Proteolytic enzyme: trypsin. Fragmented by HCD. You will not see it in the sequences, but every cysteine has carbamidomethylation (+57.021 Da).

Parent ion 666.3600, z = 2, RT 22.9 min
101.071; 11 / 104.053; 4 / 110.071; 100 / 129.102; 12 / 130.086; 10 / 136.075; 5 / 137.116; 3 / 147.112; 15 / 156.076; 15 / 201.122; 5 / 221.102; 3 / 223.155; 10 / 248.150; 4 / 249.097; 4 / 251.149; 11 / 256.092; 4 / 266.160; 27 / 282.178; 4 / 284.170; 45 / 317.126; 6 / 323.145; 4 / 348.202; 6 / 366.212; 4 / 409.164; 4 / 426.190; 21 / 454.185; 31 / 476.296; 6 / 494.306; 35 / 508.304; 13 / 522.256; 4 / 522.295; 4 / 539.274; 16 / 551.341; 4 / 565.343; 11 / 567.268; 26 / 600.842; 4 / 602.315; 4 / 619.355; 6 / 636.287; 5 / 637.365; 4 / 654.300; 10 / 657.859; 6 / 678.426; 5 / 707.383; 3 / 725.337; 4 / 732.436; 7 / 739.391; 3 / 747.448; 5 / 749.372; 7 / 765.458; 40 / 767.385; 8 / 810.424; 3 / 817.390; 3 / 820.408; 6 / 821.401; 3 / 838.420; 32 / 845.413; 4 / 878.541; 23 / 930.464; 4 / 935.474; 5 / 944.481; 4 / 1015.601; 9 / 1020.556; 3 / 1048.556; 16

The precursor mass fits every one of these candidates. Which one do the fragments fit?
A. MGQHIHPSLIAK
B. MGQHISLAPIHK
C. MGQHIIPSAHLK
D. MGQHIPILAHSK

MGQHISLAPIHK, candidate B. b and y ions that find a matching peak: 9 for A, 18 for B, 10 for C and 9 for D.

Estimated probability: 0.90
Peak labels:
imm H	110.071
y2	284.170
y7	765.458
y4	494.306
b8	838.420
b4	454.185
y2-H2O	266.160
b5	567.268
y8	878.541
a4	426.190
a5	539.274
b10	1048.556
y1	147.112
y9^2	508.304
y1-H2O	129.102
y5	565.343
int. HI	251.149
imm Q	101.071
b6	654.300
y1-NH3	130.086
int. HI-CO	223.155
y9	1015.601
b7	767.385
b7-H2O	749.372
b3	317.126
b8-H2O	820.408
int. PIH	348.202
y4-H2O	476.296
int. IS	201.122
b9	935.474
y6	678.426
b6-H2O	636.287
y7-H2O	747.448
int. GQH	323.145
int. LAP	282.178
imm M	104.053
y11^2	600.842
a8	810.424
a10	1020.556
a7	739.391
b8-NH3	821.401